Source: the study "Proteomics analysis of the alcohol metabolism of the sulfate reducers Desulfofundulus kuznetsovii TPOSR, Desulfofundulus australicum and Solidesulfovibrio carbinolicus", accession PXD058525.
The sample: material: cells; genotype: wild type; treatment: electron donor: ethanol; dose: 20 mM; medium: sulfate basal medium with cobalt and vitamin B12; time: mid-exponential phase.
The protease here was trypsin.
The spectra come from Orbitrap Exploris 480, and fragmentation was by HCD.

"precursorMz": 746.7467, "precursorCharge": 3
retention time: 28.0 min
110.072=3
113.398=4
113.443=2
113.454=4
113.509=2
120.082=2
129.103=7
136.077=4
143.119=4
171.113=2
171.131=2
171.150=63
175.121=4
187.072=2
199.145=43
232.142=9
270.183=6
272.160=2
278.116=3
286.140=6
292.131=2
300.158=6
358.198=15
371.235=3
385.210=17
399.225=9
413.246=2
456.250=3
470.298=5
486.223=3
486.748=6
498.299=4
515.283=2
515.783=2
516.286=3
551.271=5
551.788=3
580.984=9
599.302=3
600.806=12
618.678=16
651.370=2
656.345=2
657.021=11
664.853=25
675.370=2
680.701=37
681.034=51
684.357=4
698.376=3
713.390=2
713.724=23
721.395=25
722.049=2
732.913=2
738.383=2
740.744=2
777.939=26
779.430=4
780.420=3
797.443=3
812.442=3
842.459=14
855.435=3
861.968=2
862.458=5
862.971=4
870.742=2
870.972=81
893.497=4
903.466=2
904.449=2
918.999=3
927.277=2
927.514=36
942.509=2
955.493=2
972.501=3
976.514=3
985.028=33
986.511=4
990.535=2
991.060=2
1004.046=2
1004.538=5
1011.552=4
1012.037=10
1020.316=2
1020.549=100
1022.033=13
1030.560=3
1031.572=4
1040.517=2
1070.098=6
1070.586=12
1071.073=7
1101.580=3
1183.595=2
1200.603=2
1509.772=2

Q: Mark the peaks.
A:
| m/z | ion |
|---|---|
| 143.119 | int. VA-CO |
| 171.113 | int. VA |
| 171.150 | a2 |
| 175.121 | y1 |
| 187.072 | int. AD |
| 199.145 | b2 |
| 232.142 | y2 |
| 270.183 | b3 |
| 286.140 | int. VAD |
| 300.158 | int. ADL |
| 358.198 | y6 2+ |
| 385.210 | b4 |
| 399.225 | int. VADL |
| 470.298 | a5 |
| 486.223 | int. VEQE |
| 486.748 | y8 2+ |
| 498.299 | b5 |
| 551.271 | y9 2+ |
| 600.806 | y10 2+ |
| 656.345 | y11-NH3 2+ |
| 657.021 | y17 3+ |
| 664.853 | y11 2+ |
| 680.701 | y18 3+ |
| 681.034 | y18 3+ isotope |
| 684.357 | b7 |
| 713.724 | y19 3+ |
| 721.395 | y12 2+ |
| 740.744 | precursor-H2O 3+ |
| 777.939 | y13 2+ |
| 779.430 | b8-H2O |
| 797.443 | b8 |
| 842.459 | y14 2+ |
| 861.968 | y15-H2O 2+ |
| 862.458 | y15-NH3 2+ |
| 870.972 | y15 2+ |
| 918.999 | y16-NH3 2+ |
| 927.514 | y16 2+ |
| 972.501 | y8 |
| 976.514 | y17-NH3 2+ |
| 985.028 | y17 2+ |
| 1004.046 | b18 2+ |
| 1012.037 | y18-NH3 2+ |
| 1020.549 | y18 2+ |
| 1200.603 | y10 |

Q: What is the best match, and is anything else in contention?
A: VVADLGELIKVEQEPRTEGR [99%]